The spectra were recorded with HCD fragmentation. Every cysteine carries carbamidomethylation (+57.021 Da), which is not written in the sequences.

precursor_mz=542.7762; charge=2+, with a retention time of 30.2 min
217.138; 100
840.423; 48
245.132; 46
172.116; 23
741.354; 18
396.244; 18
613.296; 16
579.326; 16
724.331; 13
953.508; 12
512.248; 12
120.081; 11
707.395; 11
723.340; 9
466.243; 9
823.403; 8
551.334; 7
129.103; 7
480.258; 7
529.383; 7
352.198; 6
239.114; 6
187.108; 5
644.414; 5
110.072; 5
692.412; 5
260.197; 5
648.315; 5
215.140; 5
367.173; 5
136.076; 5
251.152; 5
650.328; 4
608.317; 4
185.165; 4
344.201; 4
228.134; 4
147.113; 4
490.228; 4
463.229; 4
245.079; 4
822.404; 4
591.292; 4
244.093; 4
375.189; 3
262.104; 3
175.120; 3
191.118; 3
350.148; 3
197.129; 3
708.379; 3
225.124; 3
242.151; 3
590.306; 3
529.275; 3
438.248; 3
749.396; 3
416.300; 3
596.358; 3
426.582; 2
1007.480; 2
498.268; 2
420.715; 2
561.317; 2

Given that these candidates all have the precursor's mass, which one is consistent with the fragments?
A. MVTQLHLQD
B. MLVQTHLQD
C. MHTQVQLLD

It is B, MLVQTHLQD. Tally of matched b and y ions: 4 for A, 10 for B and 1 for C.

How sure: very strong
Fragment matches:
- imm H, 110.07
- a2, 217.14
- int VQ, 228.13
- int TH, 239.11
- int LQ, 242.15
- y2-H2O, 244.09
- y2-NH3, 245.08
- b2, 245.13
- int HL, 251.15
- y2, 262.10
- b3, 344.20
- int THL, 352.20
- int QTH, 367.17
- y3, 375.19
- y7++, 420.72
- int VQTH, 466.24
- int QTHL, 480.26
- y4, 512.25
- y5, 613.30
- y6-H2O, 723.34
- y6-NH3, 724.33
- y6, 741.35
- y7-NH3, 823.40
- y7, 840.42
- y8, 953.51